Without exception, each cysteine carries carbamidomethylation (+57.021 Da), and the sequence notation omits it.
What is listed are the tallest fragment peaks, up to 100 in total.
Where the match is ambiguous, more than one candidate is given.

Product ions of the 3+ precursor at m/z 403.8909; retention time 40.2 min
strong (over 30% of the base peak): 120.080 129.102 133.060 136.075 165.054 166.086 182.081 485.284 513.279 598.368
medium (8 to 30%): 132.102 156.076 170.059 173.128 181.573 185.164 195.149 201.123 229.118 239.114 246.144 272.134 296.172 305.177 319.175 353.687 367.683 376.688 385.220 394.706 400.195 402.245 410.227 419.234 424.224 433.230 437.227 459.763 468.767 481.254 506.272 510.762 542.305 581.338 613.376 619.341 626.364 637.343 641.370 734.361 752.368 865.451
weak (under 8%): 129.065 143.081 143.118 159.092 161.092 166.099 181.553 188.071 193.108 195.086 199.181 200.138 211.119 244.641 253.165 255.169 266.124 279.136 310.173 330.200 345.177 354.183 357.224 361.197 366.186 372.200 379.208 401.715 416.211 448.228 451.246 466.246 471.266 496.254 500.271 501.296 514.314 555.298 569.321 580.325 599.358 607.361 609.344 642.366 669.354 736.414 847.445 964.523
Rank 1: HTGGKGVDLVLN, almost certain
Modifications: none; Molecular formula: C52H88N16O17; Mass error: -0.4 ppm; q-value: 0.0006; Taxon: Homo sapiens; Precursor neutral mass: 1208.651 Da; Cleavage: one end was not made by the enzyme; Residues whose order the peaks leave open: H1-T2, G3-K5, G6-V7
Peaks accounted for: 133.06 [y1] | 211.12 [a2] | 229.12 [y2-NH3] | 239.11 [b2] | 246.14 [y2] | 319.18 [b7++] | 367.68 [b8-H2O++] | 376.69 [b8++] | 424.22 [b9-H2O++] | 433.23 [b9++] | 481.25 [b5] | 609.34 [a7] | 637.34 [b7] | 734.36 [b8-H2O] | 752.37 [b8] | 847.45 [b9-H2O] | 865.45 [b9] | 964.52 [b10]

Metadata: The analysed material came from Homo sapiens. Cleaved with chymotrypsin. For these measurements the instrument was Orbitrap Eclipse and fragmentation was done by HCD.